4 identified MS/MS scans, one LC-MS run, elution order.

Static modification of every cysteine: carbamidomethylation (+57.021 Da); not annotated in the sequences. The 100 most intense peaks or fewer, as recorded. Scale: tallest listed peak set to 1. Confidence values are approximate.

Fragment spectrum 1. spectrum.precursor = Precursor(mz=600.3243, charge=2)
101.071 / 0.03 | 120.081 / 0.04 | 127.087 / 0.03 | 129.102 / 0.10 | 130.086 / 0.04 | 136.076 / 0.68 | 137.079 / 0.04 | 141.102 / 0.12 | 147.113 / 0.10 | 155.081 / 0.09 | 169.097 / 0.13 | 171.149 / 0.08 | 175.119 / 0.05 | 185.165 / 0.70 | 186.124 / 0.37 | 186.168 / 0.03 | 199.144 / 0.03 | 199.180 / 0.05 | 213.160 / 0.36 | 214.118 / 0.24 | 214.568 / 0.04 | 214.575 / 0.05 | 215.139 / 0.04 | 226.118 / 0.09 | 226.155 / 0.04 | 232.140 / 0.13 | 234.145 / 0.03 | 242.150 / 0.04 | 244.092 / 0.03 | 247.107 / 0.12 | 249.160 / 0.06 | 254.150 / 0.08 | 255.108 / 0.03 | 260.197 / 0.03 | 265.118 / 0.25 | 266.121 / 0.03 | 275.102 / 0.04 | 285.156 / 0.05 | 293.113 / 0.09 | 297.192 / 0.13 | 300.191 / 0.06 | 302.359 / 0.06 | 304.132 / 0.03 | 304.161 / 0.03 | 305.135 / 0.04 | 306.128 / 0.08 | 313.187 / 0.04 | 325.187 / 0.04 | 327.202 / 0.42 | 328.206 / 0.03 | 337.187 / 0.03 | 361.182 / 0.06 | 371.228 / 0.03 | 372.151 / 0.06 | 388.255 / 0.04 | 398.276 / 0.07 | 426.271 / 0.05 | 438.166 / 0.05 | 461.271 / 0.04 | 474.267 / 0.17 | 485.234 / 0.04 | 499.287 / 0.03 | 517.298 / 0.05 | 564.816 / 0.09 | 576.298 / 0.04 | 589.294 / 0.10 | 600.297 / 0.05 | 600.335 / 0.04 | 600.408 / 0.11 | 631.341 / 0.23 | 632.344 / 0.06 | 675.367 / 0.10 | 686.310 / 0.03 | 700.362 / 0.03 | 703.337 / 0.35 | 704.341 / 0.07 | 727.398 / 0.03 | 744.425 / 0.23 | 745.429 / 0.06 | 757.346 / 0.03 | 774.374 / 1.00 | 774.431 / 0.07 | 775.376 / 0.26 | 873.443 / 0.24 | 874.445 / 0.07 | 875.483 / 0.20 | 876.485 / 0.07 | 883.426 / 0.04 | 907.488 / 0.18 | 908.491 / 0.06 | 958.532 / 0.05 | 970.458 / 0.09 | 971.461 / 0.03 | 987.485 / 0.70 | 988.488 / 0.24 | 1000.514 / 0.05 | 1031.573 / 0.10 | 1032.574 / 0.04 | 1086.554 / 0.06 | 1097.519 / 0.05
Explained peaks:
- 175.119: y(1) +R
- 232.140: y(2) +G
- 361.182: y(3) +E
- 474.267: y(4) +I
- 589.294: y(5) +N[Deamidated]
- 703.337: y(6) +N
- 774.374: y(7) +A
- 873.443: y(8) +V
- 987.485: y(9) +N
- 1086.554: y(10) +V
- 213.160: b(2) +LV
- 327.202: b(3) +N
- 426.271: b(4) +V
- 686.310: y(6)-NH3
- 757.346: y(7)-NH3
- 970.458: y(9)-NH3
- 185.165: a(2)
- 398.276: a(4)
- 186.124: VN-CO internal
- 214.118: VN internal
- 285.156: NVA internal
- 313.187: VNV internal
- 186.168: a(2) 13C
- 328.206: b(3) 13C
- 704.341: y(6) 13C
- 775.376: y(7) 13C
- 874.445: y(8) 13C
- 971.461: y(9)-NH3 13C
- 988.488: y(9) 13C
Top candidate: LVNVANN[Deamidated]IEGR
Chance of being right: 98%
Close rivals: -
PTMs: deamidation on N7 | Formula: C50H86N16O18 | Calculated monoisotopic mass: 1198.6306 Da | Measured neutral mass: 1198.634 Da

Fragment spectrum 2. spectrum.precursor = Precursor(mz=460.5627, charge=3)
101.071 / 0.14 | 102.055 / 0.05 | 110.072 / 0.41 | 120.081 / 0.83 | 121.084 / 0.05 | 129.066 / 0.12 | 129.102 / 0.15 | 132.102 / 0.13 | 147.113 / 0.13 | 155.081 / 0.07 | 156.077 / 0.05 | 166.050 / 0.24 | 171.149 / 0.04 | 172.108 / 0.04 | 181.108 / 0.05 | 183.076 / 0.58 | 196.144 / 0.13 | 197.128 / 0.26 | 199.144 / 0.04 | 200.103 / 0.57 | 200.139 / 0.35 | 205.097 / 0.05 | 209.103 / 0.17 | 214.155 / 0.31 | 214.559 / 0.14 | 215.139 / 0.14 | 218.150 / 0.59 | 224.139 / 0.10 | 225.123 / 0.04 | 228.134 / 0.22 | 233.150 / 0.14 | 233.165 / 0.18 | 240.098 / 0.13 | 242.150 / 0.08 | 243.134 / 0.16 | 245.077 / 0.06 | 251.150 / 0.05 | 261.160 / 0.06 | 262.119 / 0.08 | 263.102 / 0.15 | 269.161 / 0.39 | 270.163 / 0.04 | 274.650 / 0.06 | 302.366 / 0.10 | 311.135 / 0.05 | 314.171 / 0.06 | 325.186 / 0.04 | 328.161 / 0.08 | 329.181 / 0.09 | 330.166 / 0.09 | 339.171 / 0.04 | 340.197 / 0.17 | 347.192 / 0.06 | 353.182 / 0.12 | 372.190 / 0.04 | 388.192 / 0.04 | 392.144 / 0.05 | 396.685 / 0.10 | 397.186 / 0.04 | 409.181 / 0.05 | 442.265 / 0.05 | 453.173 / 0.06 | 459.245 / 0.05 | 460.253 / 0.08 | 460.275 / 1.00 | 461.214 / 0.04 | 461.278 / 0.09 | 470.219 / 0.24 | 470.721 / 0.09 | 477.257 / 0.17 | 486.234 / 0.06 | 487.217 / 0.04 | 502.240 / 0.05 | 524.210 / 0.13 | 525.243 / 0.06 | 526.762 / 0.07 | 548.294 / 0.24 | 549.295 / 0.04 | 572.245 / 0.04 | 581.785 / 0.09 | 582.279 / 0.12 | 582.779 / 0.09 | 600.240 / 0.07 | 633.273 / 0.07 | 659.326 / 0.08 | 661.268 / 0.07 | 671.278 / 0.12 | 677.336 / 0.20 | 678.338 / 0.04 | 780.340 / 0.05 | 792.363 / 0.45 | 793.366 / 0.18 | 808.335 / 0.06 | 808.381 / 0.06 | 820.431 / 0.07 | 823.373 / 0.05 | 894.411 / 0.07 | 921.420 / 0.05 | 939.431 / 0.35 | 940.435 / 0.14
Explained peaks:
- 132.102: y(1) +L
- 269.161: y(2) +H
- 340.197: y(3) +A
- 477.257: y(4) +H
- 548.294: y(5) +A
- 274.650: y(5) 2+
- 677.336: y(6) +E
- 339.171: y(6) 2+
- 792.363: y(7) +D
- 396.685: y(7) 2+
- 939.431: y(8) +F
- 470.219: y(8) 2+
- 526.762: y(9) 2+ +L
- 200.103: b(2) +AQ
- 328.161: b(3) +Q
- 251.150: y(2)-H2O
- 459.245: y(4)-H2O
- 659.326: y(6)-H2O
- 330.166: y(6)-H2O 2+
- 921.420: y(8)-H2O
- 581.785: y(10)-H2O 2+
- 582.279: y(10)-NH3 2+
- 183.076: b(2)-NH3
- 311.135: b(3)-NH3
- 172.108: a(2)
- 181.108: AH-CO internal
- 209.103: AH internal
- 214.155: QL-CO internal
- 233.165: LF-CO internal
- 242.150: QL internal
- 245.077: DE internal
- 261.160: LF internal
- 263.102: FD internal
- 392.144: FDE internal
- 409.181: EAHA internal
- 453.173: DEAH internal
- 101.071: immonium Q
- 102.055: immonium E
- 110.072: immonium H
- 120.081: immonium F
- 121.084: immonium F 13C
- 270.163: y(2) 13C
- 397.186: y(7) 2+ 13C
- 470.721: y(8) 2+ 13C
- 549.295: y(5) 13C
- 582.779: y(10)-NH3 2+ 13C
- 678.338: y(6) 13C
- 793.366: y(7) 13C
- 940.435: y(8) 13C
Top candidate: AQQLFDEAHAHL
Chance of being right: 99%
Close rivals: -
PTMs: none | Formula: C61H90N18O19 | Calculated monoisotopic mass: 1378.6630 Da | Measured neutral mass: 1378.666 Da | Termini: one end was not made by the enzyme

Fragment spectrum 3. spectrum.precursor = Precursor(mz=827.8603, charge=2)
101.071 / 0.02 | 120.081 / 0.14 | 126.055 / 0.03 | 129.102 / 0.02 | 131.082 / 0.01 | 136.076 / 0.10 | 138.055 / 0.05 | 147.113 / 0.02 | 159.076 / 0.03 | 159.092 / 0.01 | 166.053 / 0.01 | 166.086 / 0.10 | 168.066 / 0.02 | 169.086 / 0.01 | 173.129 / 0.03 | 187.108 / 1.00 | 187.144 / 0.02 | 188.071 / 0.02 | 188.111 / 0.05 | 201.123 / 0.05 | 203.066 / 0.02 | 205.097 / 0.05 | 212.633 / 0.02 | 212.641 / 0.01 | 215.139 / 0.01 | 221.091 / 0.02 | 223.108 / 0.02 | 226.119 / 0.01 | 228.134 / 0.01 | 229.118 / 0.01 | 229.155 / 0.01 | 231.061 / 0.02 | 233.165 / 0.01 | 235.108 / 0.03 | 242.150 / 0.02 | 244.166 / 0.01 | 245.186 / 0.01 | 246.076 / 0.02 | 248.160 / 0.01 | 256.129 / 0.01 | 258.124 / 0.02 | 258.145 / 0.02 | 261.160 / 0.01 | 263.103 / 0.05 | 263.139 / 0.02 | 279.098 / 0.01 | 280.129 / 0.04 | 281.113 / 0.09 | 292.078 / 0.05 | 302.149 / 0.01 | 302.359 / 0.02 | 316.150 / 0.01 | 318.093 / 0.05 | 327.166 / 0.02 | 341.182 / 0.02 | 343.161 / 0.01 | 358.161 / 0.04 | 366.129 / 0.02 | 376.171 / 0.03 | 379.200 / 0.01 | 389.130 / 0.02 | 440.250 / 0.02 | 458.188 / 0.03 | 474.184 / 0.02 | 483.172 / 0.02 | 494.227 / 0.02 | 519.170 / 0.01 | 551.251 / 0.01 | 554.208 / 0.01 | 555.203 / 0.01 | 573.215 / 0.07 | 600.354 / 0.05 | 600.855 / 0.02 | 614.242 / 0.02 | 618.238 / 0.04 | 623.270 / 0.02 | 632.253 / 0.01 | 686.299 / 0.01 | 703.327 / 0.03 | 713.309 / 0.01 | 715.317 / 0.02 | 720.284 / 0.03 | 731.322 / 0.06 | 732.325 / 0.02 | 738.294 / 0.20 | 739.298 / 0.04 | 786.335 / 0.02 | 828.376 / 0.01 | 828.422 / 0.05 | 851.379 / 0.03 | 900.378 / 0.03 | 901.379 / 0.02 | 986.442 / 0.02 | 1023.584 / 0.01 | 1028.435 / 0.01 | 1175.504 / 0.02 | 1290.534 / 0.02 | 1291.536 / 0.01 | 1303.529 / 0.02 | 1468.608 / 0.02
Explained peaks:
- 147.113: y(1) +K
- 248.160: y(2) +T
- 379.200: y(3) +M
- 494.227: y(4) +D
- 623.270: y(5) +E
- 786.335: y(6) +Y
- 900.378: y(7) +N
- 1028.435: y(8) +Q
- 1175.504: y(9) +F
- 1290.534: y(10) +D
- 201.123: b(2) +LS
- 129.102: y(1)-H2O
- 173.129: a(2)
- 101.071: immonium Q
- 120.081: immonium F
- 136.076: immonium Y
- 901.379: y(7) 13C
- 1291.536: y(10) 13C
Top candidate: LSYDFQNYEDMTK via the M+1 peak
Chance of being right: 90%
Close rivals: -
PTMs: none | Formula: C73H104N16O26S | Calculated monoisotopic mass: 1652.7028 Da | Measured neutral mass: 1653.706 Da (M+1 peak)

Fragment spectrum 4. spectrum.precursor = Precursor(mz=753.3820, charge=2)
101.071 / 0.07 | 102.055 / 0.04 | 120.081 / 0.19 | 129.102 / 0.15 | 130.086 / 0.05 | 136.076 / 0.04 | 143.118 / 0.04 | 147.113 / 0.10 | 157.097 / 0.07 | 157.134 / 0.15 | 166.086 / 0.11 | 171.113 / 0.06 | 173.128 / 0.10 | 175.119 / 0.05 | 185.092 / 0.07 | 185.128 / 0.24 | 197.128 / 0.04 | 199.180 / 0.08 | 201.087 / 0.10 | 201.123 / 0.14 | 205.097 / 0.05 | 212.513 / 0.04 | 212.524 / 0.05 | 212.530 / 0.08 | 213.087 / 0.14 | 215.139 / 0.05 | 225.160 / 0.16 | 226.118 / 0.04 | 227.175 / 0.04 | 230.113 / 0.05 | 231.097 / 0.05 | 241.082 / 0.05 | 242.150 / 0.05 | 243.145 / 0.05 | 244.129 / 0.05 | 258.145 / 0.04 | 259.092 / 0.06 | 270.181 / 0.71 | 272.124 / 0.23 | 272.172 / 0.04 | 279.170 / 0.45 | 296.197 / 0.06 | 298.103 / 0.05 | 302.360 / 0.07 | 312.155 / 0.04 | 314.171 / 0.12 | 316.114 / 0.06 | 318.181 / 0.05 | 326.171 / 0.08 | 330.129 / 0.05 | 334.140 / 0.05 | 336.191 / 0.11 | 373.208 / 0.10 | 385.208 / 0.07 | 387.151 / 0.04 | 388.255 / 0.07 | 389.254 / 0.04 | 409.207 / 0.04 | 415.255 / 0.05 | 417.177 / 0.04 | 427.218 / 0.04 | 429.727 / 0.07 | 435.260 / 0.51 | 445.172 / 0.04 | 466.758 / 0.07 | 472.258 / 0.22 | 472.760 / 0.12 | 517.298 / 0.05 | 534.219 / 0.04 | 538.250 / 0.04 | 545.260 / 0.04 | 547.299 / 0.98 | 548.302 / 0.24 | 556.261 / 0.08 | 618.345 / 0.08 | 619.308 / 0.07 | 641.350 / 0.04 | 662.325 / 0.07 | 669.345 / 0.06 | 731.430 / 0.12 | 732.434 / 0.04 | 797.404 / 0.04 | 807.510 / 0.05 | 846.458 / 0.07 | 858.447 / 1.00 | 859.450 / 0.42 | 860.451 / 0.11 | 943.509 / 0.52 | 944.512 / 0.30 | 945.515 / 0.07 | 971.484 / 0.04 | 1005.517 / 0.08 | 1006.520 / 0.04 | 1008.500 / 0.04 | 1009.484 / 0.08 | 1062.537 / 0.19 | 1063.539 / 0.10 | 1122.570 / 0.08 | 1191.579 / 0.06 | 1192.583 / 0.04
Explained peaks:
- 175.119: y(1) +R
- 547.299: y(4) +PQF
- 662.325: y(5) +D
- 858.447: y(7) +PV
- 429.727: y(7) 2+
- 1005.517: y(8) +F
- 1062.537: y(9) +G
- 1191.579: y(10) +E
- 185.128: b(2) +LA
- 314.171: b(3) +E
- 157.134: a(2)
- 298.103: EEG-H2O internal
- 312.155: PVD internal
- 316.114: EEG internal
- 330.129: AEE internal
- 334.140: EGF internal
- 387.151: AEEG internal
- 409.207: PVDP internal
- 101.071: immonium Q
- 102.055: immonium E
- 120.081: immonium F
- 548.302: y(4) 13C
- 859.450: y(7) 13C
- 860.451: y(7) 13C2
- 1006.520: y(8) 13C
- 1063.539: y(9) 13C
- 1192.583: y(10) 13C
Top candidate: LAEEGFPVDPQFR via the M+1 peak
Chance of being right: 90%
Close rivals: -
PTMs: none | Formula: C69H101N17O21 | Calculated monoisotopic mass: 1503.7358 Da | Measured neutral mass: 1504.749 Da (M+1 peak)

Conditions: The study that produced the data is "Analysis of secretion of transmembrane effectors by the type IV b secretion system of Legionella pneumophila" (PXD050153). The sample was sourced from Legionella pneumophila. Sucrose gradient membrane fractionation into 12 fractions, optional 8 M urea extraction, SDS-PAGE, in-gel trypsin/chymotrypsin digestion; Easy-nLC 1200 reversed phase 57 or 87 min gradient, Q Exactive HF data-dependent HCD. Protease used: trypsin. Fragmentation used: HCD.